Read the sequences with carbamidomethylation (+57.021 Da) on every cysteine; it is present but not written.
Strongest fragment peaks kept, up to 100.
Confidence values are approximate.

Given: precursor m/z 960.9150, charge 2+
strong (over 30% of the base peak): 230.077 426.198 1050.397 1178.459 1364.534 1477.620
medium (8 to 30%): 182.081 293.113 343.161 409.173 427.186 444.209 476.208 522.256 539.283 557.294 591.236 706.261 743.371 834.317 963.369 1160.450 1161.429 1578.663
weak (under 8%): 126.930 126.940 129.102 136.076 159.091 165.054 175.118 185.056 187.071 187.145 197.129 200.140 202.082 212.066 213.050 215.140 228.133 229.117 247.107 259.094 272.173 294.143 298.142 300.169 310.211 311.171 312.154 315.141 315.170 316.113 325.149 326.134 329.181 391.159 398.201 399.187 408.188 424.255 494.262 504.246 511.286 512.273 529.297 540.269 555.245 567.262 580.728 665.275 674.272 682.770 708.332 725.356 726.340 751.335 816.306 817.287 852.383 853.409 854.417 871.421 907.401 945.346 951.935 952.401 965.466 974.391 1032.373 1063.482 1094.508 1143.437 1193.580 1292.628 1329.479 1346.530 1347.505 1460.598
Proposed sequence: DNLTLWQSEQDDRDGE (very high, 99%)
PTMs: none
Formula: C78H117N23O34
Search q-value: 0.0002
Marked peaks:
imm. W 159.09
y2-H2O 187.07
int(LT-CO) 187.15
int(LT-H2O) 197.13
int(NL-CO) 200.14
a2 202.08
b2-H2O 212.07
b2-NH3 213.05
int(LT) 215.14
int(NL) 228.13
b2 230.08
int(LW-CO) 272.17
int(LW) 300.17
int(NLT-H2O) 311.17
a3 315.17
b3-H2O 325.15
b3-NH3 326.13
int(NLT) 329.18
b3 343.16
b4-H2O 426.20
b4-NH3 427.19
b4 444.21
y4 476.21
a5 529.30
b5-H2O 539.28
b5-NH3 540.27
b5 557.29
y10-H2O^2 580.73
y5 591.24
y11^2 682.77
y6 706.26
b6-H2O 725.36
b6-NH3 726.34
b6 743.37
y7-H2O 816.31
y7-NH3 817.29
y7 834.32
b7-H2O 853.41
b7-H2O+i 854.42
b7 871.42
y8-H2O 945.35
precursor-NH3^2 952.40
y8 963.37
y9-H2O 1032.37
y9 1050.40
y10-H2O 1160.45
y10-NH3 1161.43
y10 1178.46
y11-H2O 1346.53
y11-NH3 1347.51
y11 1364.53
y12-NH3 1460.60
y12 1477.62
y13 1578.66

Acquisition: Digestion: trypsin. Fragmentation by HCD.